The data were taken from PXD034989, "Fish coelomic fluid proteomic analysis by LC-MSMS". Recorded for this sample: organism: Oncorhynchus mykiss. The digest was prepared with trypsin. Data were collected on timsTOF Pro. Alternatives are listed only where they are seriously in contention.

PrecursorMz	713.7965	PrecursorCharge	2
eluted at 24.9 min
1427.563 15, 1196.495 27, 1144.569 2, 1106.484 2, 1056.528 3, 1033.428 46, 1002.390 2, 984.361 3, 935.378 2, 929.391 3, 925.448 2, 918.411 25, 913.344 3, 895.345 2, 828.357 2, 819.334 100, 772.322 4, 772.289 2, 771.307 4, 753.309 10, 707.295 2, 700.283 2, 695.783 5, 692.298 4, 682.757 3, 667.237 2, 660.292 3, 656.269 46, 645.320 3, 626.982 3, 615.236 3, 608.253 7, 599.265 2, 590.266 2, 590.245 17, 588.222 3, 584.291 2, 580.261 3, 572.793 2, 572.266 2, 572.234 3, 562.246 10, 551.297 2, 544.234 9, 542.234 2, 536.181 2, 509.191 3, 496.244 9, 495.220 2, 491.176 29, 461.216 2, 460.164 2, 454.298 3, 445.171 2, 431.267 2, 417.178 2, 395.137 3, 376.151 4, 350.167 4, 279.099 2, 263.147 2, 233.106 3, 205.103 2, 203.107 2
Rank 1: ETYDVYC(cam)YADK
Estimated confidence: almost certain
Runners-up: none
Mods: carbamidomethylation on C7
Elemental formula: C63H87N13O23S
Error: +1.8 ppm
Cleavages seen: 6 of 10
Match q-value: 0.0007
Residues whose order the peaks leave open: E1-T2, Y8-K11
Annotated peaks:
y6	819.334
y5	656.269
y8	1033.428
b4-H2O	491.176
y9	1196.495
y7	918.411
b5-H2O	590.245
b6-H2O	753.309
y4	496.244
b5	608.253
b6	771.307
b3-H2O	376.151
internal C(cam)YA	395.137
a5	580.261
b7-H2O	913.344
b4	509.191
internal YD	279.099
a2	203.107